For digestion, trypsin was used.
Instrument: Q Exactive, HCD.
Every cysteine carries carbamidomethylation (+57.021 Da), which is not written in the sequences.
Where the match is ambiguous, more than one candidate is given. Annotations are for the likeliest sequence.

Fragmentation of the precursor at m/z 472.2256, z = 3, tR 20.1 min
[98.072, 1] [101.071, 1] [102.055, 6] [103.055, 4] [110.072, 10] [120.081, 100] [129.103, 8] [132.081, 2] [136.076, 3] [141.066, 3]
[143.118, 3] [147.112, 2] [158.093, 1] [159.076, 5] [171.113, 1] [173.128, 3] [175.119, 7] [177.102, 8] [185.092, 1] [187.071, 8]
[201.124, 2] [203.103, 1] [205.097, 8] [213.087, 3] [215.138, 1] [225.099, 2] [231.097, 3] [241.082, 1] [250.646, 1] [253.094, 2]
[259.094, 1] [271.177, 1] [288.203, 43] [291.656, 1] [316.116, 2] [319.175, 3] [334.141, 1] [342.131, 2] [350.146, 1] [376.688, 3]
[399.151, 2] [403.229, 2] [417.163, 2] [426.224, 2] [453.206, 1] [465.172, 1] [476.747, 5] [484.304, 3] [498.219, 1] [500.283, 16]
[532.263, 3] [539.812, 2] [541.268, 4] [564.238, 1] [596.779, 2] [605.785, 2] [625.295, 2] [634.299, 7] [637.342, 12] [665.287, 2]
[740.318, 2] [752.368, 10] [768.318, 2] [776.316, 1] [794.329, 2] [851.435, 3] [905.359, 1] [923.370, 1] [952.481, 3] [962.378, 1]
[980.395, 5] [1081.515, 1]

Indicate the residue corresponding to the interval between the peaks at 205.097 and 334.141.
The difference is 129.044, which corresponds to glutamate (E), residue mass 129.043.

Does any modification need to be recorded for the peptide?
No, nothing to report.

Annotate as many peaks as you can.
175.119: y1 +R, 288.203: y2 +I, 403.229: y3 +D, 500.283: y4 +P, 250.646: y4 2+, 637.342: y5 +H, 319.175: y5 2+, 752.368: y6 +D, 376.688: y6 2+, 851.435: y7 +V, 426.224: y7 2+, 952.481: y8 +T, 476.747: y8 2+, 541.268: y9 2+ +E, 605.785: y10 2+ +E, 634.299: y11 2+ +G, 205.097: b2 +FG, 334.141: b3 +E, 158.093: y1-NH3, 271.177: y2-NH3, 532.263: y9-H2O 2+, 596.779: y10-H2O 2+, 625.295: y11-H2O 2+, 177.102: a2, 159.076: internal GE-CO, 173.128: internal TV-CO, 185.092: internal PD-CO, 187.071: internal GE, 201.124: internal TV, 203.103: internal ET-CO, 213.087: internal PD, 225.099: internal DH-CO, 231.097: internal ET, 241.082: internal EE-H2O, 253.094: internal DH, 259.094: internal EE, 316.116: internal GEE, 350.146: internal DHP, 417.163: internal GEET, 453.206: internal TVDH, 465.172: internal DHPD, 102.055: imm E, 110.072: imm H, 120.081: imm F

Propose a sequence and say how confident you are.
FGEETVDHPDIR
Certainty: almost certain, 99%

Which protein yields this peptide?
Uncharacterized protein (ANACAC_01344, B0MCQ2, Anaerostipes caccae), residues 120 to 131.

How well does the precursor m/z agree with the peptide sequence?
The error is +1.8 ppm relative to the theoretical m/z of 472.2248.